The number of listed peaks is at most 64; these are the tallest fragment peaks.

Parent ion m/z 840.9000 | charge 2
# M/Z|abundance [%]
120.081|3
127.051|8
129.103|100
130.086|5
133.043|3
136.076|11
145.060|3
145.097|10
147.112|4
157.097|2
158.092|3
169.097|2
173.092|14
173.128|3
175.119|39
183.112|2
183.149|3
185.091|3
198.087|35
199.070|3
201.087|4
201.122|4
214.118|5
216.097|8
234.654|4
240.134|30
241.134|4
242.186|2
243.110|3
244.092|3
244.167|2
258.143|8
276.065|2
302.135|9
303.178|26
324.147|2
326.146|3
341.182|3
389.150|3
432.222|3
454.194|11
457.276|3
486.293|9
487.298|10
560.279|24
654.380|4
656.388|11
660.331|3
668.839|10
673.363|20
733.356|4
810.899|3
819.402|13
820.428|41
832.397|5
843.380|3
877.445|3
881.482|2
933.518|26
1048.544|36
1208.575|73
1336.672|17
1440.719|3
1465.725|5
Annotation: 120.081 (Imm-F), 133.043 (Imm-C(cam)), 145.060 (b1), 158.092 (y1-NH3), 173.092 (int. AE-CO), 175.119 (y1), 198.087 (b2-H2O), 201.087 (int. AE), 216.097 (b2), 240.134 (int. EK-H2O), 258.143 (int. EK), 276.065 (int. C(cam)D), 303.178 (y3), 389.150 (int. C(cam)DL), 432.222 (y4), 560.279 (y5), 660.331 (y11-NH3^2), 668.839 (y11^2), 673.363 (y6), 733.356 (y12^2), 820.428 (y7), 832.397 (parent-NH3^2), 933.518 (y8), 1048.544 (y9), 1208.575 (y10), 1336.672 (y11), 1465.725 (y12)
Candidates, best first: {"(carb)-TAEKC(cam)DLFIQEGAR": "fairly confident"}
Calculated mass: 1679.7937 Da | Error: -4.9 ppm | Explained intensity: 62% | Cleavages seen: 12 of 13 | Protein match: Cytokine-like nuclear factor N-PAC (GLYR1, Q49A26) | Residues: 299-312 | Measured neutral mass: 1679.785 Da | Order taken from the database: G12-A13

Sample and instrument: The sample is from Homo sapiens. Sample conditions: material: lung tissue; clinical group: lung squamous cell carcinoma tumor; method: label-free LC-MS/MS, Q Exactive, basic reversed-phase fractionation; fraction: bRPLC fraction 04. Proteins were digested with trypsin. Fragmented using HCD.